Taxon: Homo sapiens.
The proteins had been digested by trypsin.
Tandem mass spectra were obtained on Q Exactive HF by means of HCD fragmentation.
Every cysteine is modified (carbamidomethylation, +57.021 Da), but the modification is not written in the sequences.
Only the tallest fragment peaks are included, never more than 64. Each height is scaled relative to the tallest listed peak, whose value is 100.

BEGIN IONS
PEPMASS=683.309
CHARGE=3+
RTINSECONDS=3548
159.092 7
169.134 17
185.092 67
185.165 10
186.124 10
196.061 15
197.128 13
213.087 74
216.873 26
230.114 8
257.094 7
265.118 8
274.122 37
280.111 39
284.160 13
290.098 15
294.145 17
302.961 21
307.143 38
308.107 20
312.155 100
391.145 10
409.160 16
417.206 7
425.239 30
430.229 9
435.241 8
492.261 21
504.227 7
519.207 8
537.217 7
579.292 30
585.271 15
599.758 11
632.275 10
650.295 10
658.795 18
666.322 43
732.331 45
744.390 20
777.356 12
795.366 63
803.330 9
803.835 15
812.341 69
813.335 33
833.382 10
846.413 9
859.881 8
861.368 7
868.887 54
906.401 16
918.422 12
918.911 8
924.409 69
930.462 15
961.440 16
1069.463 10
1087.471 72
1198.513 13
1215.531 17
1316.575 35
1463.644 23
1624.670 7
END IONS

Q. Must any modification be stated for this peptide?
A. No, none to report.

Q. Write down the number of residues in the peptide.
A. The peptide has 17 residues.

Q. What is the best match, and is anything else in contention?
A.
1. DPVLCFTQYEESSGKCK (confidence 99%)

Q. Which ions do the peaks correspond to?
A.
307.143  y2 +CK
435.241  y3 +K
492.261  y4 +G
579.292  y5 +S
666.322  y6 +S
795.366  y7 +E
924.409  y8 +E
1087.471  y9 +Y
1215.531  y10 +Q
1316.575  y11 +T
658.795  y11(2+)
1463.644  y12 +F
812.341  y13(2+) +C
868.887  y14(2+) +L
918.422  y15(2+) +V
213.087  b2 +DP
312.155  b3 +V
425.239  b4 +L
585.271  b5 +C
732.331  b6 +F
833.382  b7 +T
961.440  b8 +Q
777.356  y7-H2O
906.401  y8-H2O
1069.463  y9-H2O
1198.513  y10-NH3
599.758  y10-NH3(2+)
803.330  y13-H2O(2+)
803.835  y13-NH3(2+)
859.881  y14-H2O(2+)
294.145  b3-H2O
185.092  a2
284.160  a3
169.134  internal PV-CO
186.124  internal GK
197.128  internal PV
230.114  internal TQ
274.122  internal LC
280.111  internal CF-CO
308.107  internal CF

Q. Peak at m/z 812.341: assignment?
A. What appears at m/z 812.341 is y13(2+), namely the last 13 residues (CFTQYEESSGKCK), charge 2+.

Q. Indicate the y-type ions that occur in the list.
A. y2, y3, y4, y5, y6, y7, y8, y9, y10, y11, y12, y13, y14 and y15.

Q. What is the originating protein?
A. Properdin (CFP, P27918), residues 28 to 44.

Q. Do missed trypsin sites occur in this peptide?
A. 1 left uncut: after K15.